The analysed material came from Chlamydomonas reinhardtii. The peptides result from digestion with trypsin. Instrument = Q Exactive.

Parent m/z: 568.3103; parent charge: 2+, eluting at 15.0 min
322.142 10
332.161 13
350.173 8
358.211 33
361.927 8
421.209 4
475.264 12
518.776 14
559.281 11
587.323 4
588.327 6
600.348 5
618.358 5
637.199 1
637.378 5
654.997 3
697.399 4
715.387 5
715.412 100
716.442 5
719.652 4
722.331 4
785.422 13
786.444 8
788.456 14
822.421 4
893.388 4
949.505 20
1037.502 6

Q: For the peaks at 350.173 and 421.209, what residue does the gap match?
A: The interval measures 71.036 and matches alanine (A), residue mass 71.037.

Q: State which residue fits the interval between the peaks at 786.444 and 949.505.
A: The spacing comes out at 163.061. That corresponds to tyrosine (Y), residue mass 163.063.

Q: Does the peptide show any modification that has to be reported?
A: No, nothing to report.

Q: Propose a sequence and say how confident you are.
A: VSYAPSDLRK, firm

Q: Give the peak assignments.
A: int SYA (322.142); b(3)-H2O (332.161); b(3) (350.173); y(6)++ (358.211); b(4) (421.209); y(8)++ (475.264); y(9)++ (518.776); y(5)-H2O (600.348); y(5) (618.358); y(6)-H2O (697.399); y(6) (715.412); y(7) (786.444); y(8) (949.505)

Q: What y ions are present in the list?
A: y5, y6, y7, y8 and y9.

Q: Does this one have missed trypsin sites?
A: It contains 1, located after R9.